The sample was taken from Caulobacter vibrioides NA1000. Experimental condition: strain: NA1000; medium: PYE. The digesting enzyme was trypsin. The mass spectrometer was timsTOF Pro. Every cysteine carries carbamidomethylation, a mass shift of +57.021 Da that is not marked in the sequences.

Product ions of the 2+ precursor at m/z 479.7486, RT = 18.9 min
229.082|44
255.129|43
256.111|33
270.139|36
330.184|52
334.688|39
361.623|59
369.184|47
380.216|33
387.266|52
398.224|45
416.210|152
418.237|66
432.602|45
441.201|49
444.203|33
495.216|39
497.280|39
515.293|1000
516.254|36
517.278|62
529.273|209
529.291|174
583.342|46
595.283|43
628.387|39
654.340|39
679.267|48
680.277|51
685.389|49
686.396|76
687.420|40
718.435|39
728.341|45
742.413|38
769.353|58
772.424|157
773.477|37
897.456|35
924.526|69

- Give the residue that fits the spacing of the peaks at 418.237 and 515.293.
  gap=97.056; residue=proline (P); residue mass=97.053

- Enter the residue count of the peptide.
  Length: 10 residues.

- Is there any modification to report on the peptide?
  No, there is none to report.

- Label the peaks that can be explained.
  m/z 334.688: y7-NH3(2+)
m/z 416.210: a5
m/z 418.237: y4
m/z 444.203: b5
m/z 497.280: y5-H2O
m/z 515.293: y5
m/z 628.387: y6
m/z 685.389: y7
m/z 772.424: y8

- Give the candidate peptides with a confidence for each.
  ADSGLPTAAR
How sure: 99%

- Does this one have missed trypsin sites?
  Count: 0.

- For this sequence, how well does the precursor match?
  Calculation gives m/z 479.7513, hence an error of -5.5 ppm.

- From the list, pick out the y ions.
  y4, y5, y6, y7 and y8.

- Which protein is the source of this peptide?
  Sensor protein DivL (divL, Q9RQQ9), residues 153 to 162.